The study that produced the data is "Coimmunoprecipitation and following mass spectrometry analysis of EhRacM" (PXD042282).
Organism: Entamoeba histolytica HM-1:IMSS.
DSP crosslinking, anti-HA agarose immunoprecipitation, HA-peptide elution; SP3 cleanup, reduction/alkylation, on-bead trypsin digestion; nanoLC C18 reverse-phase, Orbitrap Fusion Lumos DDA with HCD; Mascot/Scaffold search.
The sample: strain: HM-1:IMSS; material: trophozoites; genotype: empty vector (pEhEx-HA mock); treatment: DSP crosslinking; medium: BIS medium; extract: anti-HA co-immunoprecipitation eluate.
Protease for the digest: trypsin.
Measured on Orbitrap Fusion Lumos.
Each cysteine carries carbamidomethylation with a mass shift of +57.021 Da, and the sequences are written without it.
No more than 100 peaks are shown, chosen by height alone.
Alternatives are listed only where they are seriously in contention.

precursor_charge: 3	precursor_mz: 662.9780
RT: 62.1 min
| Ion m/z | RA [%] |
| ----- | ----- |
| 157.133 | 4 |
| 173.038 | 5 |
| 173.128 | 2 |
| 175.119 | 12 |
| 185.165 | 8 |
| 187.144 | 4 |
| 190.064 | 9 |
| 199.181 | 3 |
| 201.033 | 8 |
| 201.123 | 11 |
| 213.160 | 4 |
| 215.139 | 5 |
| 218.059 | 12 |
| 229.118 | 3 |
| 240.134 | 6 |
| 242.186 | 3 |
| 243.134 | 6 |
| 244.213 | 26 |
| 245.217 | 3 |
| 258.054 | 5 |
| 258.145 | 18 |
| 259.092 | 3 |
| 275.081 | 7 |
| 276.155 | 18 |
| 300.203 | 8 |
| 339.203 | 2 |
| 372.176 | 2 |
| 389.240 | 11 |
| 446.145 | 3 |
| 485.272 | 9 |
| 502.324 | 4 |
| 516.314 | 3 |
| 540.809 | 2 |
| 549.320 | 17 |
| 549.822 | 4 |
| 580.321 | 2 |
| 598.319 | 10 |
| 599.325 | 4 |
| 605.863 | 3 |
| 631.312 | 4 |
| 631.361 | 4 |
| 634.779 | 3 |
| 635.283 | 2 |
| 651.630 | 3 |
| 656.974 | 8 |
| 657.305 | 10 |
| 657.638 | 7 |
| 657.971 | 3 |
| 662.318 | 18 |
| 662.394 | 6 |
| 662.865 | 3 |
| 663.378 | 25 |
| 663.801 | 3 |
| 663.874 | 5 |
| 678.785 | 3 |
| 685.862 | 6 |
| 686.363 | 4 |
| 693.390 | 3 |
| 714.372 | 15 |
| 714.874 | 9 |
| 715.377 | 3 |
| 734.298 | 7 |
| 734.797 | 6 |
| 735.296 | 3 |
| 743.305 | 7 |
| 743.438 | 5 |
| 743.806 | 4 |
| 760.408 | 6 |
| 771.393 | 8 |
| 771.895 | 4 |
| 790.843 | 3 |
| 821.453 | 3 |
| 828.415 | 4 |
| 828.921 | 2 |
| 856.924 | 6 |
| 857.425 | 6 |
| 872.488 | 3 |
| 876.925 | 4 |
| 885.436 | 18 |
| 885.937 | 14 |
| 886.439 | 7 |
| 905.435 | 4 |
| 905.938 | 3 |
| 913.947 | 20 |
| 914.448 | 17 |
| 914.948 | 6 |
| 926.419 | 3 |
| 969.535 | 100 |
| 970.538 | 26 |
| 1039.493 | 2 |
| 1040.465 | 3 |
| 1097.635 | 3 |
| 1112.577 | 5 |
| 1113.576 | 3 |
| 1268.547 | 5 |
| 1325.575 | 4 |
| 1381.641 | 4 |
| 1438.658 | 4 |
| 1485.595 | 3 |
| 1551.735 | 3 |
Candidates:
#1 CGGGNNGPDRELEEIIEK 0.99
Chemical formula: C80H131N25O32S | Precursor error: +0.5 ppm | Bond coverage: 12 of 17 | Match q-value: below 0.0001 | Taxon: Entamoeba histolytica | Neutral mass: 1985.912 Da
Ion assignments:
- 190.064: a2
- 218.059: b2
- 258.145: y2-18
- 275.081: b3
- 276.155: y2
- 372.176: internal ELE
- 389.240: y3
- 446.145: b5
- 502.324: y4
- 631.361: y5
- 656.974: prec-18(3+)
- 657.305: prec-17(3+)
- 657.638: prec-17(3+) M+1
- 657.971: prec-17(3+) M+2
- 678.785: b13(2+)
- 685.862: y11(2+)
- 686.363: y11(2+) M+1
- 714.372: y12(2+)
- 714.874: y12(2+) M+1
- 715.377: y12(2+) M+2
- 734.298: b14-18(2+)
- 734.797: b14-18(2+) M+1
- 735.296: b14-18(2+) M+2
- 743.305: b14(2+)
- 743.806: b14(2+) M+1
- 760.408: y6
- 771.393: y13(2+)
- 771.895: y13(2+) M+1
- 790.843: b15-18(2+)
- 828.415: y14(2+)
- 828.921: y14(2+) M+1
- 856.924: y15(2+)
- 857.425: y15(2+) M+1
- 876.925: y16-17(2+)
- 885.436: y16(2+)
- 885.937: y16(2+) M+1
- 886.439: y16(2+) M+2
- 905.435: y17-17(2+)
- 905.938: y17-17(2+) M+1
- 913.947: y17(2+)
- 914.448: y17(2+) M+1
- 914.948: y17(2+) M+2
- 1485.595: b14